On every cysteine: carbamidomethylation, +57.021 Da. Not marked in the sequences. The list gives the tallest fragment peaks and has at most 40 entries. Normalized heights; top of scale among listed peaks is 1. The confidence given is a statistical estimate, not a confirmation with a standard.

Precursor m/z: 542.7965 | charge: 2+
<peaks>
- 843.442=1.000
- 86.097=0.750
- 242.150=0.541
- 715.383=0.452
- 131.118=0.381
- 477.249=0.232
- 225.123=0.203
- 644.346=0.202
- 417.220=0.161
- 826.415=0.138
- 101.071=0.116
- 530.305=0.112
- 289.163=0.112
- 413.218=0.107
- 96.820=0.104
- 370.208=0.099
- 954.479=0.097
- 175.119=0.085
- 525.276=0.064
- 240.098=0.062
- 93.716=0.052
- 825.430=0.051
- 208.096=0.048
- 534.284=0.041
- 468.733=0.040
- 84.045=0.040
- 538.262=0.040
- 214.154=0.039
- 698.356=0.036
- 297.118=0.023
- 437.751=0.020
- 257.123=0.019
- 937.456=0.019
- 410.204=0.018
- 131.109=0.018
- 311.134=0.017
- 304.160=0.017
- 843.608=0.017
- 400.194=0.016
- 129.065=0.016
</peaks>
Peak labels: 175.119 y1 +R, 289.163 y2 +N, 417.220 y3 +Q, 530.305 y4 +L, 644.346 y5 +N, 715.383 y6 +A, 843.442 y7 +Q, 242.150 b2 +LQ, 370.208 b3 +Q, 400.194 y3-NH3, 698.356 y6-NH3, 826.415 y7-NH3, 954.479 y8-NH3, 225.123 b2-NH3, 538.262 b5-NH3, 214.154 a2, 534.284 p-NH3(2+), 257.123 int. QQ, 84.045 Q-NH3 immonium, 86.097 L/I immonium, 101.071 Q immonium
Leading candidate: LQQANLQNR
Certainty: very high
Also possible: none close
Mods: none
Molecular formula: C44H77N17O15
Calculated monoisotopic mass: 1083.5785 Da
Precursor error: -0.1 ppm
Intensity explained: 77%
Bonds covered: 7 of 8
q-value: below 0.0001
Neutral mass: 1083.578 Da
Residues the ladder does not order: L1-Q2

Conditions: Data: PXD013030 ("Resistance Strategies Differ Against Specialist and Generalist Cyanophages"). Digestion was done with trypsin. Recorded with HCD fragmentation (instrument: Q Exactive).